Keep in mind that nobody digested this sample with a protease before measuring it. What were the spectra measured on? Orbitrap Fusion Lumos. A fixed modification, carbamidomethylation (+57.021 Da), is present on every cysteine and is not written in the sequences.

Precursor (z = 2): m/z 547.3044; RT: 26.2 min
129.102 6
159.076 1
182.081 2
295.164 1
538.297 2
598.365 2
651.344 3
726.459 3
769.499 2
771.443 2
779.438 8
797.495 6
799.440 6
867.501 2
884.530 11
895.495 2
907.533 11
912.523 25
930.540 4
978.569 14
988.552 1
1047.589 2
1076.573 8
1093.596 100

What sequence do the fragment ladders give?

The precursor at m/z 547.3044, charge 2+, has a neutral mass of 1092.594 Da.

The y-ion series, read from the C-terminus, with a start of 19.018 (water plus a proton):
y1 182.081: +163.063 = Y
y2 295.164: +113.083 = L/I
y 651.344: +356.180 = a stretch of undetermined residues
y 779.438: +128.094 = K
y 907.533: +128.095 = K
y 978.569: +71.036 = A
Taking the last y ion from MH+ leaves 115.03 = D

With a proton (1.007) as the starting point, the b ladder from the N-terminus reads:
b 799.440: +798.433 = a stretch of undetermined residues
b 912.523: +113.083 = L/I
Interval from the last b ion to the full peptide (MH+ less H2O): 163.07 = Y

These singly charged ions give only part of the sequence: DAKK{356.180}LY. Leu and Ile weigh the same, so both are written L.

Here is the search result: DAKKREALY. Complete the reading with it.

Gap 356.180 -> REA (356.181)
The whole peptide comes to 1092.593 Da, against 1092.594 measured.

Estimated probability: 0.99
Peak assignments: 182.08 [y1+], 295.16 [y2+], 651.34 [y5+], 779.44 [y6+], 907.53 [y7+], 978.57 [y8+], 799.44 [b7+], 912.52 [b8+], 895.50 [b8-NH3+], 159.08 [a2+], 771.44 [a7+], 884.53 [a8+], 538.30 [precursor-H2O++], 1093.60 [precursor+]